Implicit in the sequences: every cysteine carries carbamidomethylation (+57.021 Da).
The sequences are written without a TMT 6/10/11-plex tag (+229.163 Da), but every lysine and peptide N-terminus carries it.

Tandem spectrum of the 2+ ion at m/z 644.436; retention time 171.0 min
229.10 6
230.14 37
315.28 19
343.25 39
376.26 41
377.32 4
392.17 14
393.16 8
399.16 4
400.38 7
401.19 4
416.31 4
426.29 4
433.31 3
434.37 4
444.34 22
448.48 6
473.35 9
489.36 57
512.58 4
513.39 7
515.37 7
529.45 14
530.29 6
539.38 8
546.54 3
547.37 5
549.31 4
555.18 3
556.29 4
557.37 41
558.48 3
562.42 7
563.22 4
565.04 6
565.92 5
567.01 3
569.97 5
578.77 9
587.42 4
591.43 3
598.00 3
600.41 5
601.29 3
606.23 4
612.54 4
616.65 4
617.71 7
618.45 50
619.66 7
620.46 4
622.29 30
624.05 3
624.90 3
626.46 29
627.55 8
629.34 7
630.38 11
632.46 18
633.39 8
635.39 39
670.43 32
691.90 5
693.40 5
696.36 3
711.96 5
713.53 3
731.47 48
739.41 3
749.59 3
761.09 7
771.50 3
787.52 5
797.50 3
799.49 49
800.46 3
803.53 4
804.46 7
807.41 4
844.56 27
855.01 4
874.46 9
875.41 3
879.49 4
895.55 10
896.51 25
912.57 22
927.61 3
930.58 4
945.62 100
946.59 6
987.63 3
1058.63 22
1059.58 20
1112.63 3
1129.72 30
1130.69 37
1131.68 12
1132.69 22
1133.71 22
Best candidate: ITLLELK
Reliability: 99%
Other candidates: none in contention
Modified residues: only the fixed ones | Elemental formula: C55[13C]8H112N10[15N]2O15 | From protein: THAP domain-containing protein 5 (THAP5, Q7Z6K1) | Position in protein: 345-351 | Neutral mass: 1286.857 Da
Ions assigned: 315.28 a1, 343.25 b1, 376.26 y1, 377.32 y1 M+1, 416.31 a2, 426.29 b2-H2O, 444.34 b2, 473.35 y6++, 489.36 y2, 529.45 a3, 539.38 b3-H2O, 557.37 b3, 558.48 b3 M+1, 600.41 y3-H2O, 618.45 y3, 635.39 precursor-H2O++, 670.43 b4, 713.53 y4-H2O, 731.47 y4, 771.50 a5, 799.49 b5, 800.46 b5 M+1, 844.56 y5, 912.57 b6, 927.61 y6-H2O, 945.62 y6, 946.59 y6 M+1

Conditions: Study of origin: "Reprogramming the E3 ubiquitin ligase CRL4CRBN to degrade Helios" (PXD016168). Sample organism: Homo sapiens. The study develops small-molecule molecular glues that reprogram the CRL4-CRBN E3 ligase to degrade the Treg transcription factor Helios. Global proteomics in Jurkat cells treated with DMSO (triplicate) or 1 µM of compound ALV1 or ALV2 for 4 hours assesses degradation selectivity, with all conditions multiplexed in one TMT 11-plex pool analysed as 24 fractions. Sample conditions: run type: fraction series; strain: Jurkat; material: cells; health: T-cell acute lymphoblastic leukemia cell line; time: 4 hours; tmt channels: vehicle (DMSO) x3, ALV1 1 µM, ALV2 1 µM; fraction: 5. Proteins were digested with trypsin. The instrument was Orbitrap Fusion Lumos, and the fragmentation method was CID. Low-resolution MS/MS; allow 0.5 m/z on fragment masses.